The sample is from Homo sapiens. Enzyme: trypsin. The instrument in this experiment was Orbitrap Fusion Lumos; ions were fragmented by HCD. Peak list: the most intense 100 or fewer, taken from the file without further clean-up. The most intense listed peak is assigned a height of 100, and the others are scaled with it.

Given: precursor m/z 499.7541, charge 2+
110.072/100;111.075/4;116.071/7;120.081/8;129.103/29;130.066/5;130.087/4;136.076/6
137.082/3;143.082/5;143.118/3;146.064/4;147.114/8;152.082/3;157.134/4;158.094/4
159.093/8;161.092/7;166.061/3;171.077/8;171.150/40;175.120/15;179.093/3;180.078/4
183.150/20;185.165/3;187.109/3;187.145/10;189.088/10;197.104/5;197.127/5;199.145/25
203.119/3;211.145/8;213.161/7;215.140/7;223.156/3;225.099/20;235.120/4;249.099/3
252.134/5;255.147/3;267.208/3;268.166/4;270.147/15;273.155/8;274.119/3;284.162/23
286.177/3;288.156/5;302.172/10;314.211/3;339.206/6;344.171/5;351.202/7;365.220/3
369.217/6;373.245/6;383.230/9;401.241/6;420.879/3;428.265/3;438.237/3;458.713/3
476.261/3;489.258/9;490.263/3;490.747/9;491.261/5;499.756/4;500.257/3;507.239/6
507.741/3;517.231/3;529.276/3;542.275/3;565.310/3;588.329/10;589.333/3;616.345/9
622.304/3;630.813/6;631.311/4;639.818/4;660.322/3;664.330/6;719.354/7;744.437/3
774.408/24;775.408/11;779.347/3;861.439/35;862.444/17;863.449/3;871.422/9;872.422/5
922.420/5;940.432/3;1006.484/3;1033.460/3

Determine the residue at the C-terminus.
Arginine [R].

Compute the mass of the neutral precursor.
Applying (m/z − 1.00728) × 2 yields 997.494 Da.

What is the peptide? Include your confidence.
HSWVGAWR (secure)

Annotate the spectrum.
175.12 (y1) | 489.26 (y4) | 588.33 (y5) | 774.41 (y6) | 861.44 (y7) | 225.10 (b2) | 158.09 (y1-NH3) | 344.17 (y2-NH3) | 197.10 (a2) | 490.75 (p-H2O^2) | 499.76 (p^2) | 110.07 (immonium H) | 159.09 (immonium W) | 111.08 (immonium H isotope) | 490.26 (y4 isotope) | 500.26 (p^2 isotope) | 589.33 (y5 isotope) | 775.41 (y6 isotope) | 862.44 (y7 isotope) | 863.45 (y7 2nd isotope)